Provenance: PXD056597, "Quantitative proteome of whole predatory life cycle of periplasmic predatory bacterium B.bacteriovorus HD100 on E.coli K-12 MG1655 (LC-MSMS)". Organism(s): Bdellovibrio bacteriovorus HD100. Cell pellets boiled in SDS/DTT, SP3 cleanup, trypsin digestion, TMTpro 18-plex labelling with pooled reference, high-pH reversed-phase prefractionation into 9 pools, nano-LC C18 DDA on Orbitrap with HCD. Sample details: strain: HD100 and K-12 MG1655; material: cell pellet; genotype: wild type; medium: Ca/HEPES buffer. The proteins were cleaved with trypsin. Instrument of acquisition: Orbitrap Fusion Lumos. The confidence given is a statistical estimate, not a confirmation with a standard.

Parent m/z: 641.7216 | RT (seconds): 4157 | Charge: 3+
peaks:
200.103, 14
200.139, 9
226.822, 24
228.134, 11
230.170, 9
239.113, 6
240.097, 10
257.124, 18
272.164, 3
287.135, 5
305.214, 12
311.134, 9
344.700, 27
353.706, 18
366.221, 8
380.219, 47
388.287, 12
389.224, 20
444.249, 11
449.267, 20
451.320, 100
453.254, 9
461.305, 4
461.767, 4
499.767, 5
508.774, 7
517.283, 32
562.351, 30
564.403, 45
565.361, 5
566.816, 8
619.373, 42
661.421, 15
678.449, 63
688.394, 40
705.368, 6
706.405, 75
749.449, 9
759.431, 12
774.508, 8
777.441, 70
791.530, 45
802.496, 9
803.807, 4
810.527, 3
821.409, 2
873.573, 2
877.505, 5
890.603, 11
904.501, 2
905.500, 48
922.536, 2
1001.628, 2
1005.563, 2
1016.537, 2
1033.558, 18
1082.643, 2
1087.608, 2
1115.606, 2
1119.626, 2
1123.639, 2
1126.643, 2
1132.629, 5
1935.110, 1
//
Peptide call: (+304.21)-GSLGSAQQVINLK(+304.21) [99%]
Mods: a TMTpro tag on the N-terminus and a TMTpro tag on K13
Theoretical neutral mass: 1922.1446 Da
Mass error: -0.8 ppm
Matched intensity: 70%
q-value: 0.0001
Species: Bdellovibrio bacteriovorus
Assigned peaks: 200.103 -> internal AQ, 200.139 -> internal QV-CO, 228.134 -> internal QV, 257.124 -> internal QQ, 287.135 -> internal SAQ, 305.214 -> intact tag, 449.267 -> b_2, 451.320 -> y_1, 562.351 -> b_3, 564.403 -> y_2, 619.373 -> b_4, 661.421 -> y_3-NH3, 678.449 -> y_3, 688.394 -> b_5-H2O, 706.405 -> b_5, 749.449 -> a_6, 759.431 -> b_6-H2O, 774.508 -> y_4-NH3, 777.441 -> b_6, 791.530 -> y_4, 873.573 -> y_5-NH3, 877.505 -> a_7, 890.603 -> y_5, 905.500 -> b_7, 1001.628 -> y_6-NH3, 1005.563 -> a_8, 1016.537 -> b_8-NH3, 1033.558 -> b_8, 1115.606 -> b_9-NH3, 1132.629 -> b_9